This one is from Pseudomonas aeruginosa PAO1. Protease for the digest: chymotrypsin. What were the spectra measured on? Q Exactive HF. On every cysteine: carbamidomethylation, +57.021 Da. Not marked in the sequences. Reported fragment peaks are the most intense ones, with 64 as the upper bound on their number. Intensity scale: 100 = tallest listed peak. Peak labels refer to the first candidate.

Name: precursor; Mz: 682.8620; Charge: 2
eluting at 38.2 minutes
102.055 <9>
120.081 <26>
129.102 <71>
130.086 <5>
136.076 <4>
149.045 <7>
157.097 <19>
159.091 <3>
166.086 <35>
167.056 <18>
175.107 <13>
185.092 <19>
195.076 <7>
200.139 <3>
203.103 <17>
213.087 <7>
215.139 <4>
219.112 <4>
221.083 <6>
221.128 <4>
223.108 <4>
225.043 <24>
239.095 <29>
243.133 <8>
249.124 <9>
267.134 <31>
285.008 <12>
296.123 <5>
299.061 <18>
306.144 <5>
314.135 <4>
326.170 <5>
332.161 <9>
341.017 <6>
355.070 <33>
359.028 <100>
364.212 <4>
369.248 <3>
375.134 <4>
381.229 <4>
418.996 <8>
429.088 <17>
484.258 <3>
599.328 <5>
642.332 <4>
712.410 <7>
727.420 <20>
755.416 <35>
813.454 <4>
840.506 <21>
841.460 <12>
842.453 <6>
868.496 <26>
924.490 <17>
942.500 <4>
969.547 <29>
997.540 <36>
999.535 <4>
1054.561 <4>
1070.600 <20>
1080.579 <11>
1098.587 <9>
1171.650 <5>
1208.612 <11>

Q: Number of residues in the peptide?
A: Length: 14 residues.

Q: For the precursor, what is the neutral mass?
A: That works out to 1363.709 Da: (m/z − 1.00728) × 2.

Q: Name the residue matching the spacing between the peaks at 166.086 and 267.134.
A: For a gap of 101.048, the match is threonine (T), with residue mass 101.048.

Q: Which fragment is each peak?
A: y1 166.086; y2 267.134; y12 1208.612; b2 157.097; b6 484.258; b8 642.332; b9 755.416; b10 868.496; b11 997.540; b12 1098.587; y2-H2O 249.124; b12-H2O 1080.579; a2 129.102; a9 727.420; a10 840.506; a11 969.547; a12 1070.600; imm(E) 102.055; imm(F) 120.081

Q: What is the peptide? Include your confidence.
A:
* GVGGGRTGIIETTF	very strong, 99%

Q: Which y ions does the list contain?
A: y1, y2 and y12.